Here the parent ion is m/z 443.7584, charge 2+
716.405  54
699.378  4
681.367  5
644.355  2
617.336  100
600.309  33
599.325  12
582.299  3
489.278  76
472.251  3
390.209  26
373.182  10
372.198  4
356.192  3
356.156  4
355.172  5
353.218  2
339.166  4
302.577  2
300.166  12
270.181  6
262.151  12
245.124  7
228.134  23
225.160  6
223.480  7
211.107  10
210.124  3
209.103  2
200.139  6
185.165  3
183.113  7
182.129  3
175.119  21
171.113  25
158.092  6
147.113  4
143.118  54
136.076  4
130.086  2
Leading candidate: GLVQVQSR (confidence 99%)
Monoisotopic mass: 885.5032 Da | Error: -1.1 ppm | Matched intensity: 87% | Backbone bonds with an ion: 6 of 7 | Precursor neutral mass: 885.502 Da | Residues the ladder does not order: G1-L2
Peaks accounted for: {"a2": 143.118, "y1-NH3": 158.092, "b2": 171.113, "y1": 175.119, "internal-VQ-CO": 200.139, "internal-VQ": 228.134, "y2-NH3": 245.124, "y2": 262.151, "b3": 270.181, "y5-H2O++": 300.166, "internal-QVQ": 356.192, "y3-H2O": 372.198, "y3-NH3": 373.182, "y3": 390.209, "y4-NH3": 472.251, "y4": 489.278, "y5-H2O": 599.325, "y5-NH3": 600.309, "y5": 617.336, "y6-NH3": 699.378, "y6": 716.405}

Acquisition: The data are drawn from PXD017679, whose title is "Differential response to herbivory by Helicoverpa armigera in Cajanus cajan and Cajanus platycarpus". Organism: Cajanus cajan. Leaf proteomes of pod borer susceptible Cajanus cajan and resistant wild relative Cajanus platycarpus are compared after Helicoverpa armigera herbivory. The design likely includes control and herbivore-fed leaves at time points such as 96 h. The enzyme used for digestion was trypsin. The mass spectrometer was Q Exactive HF.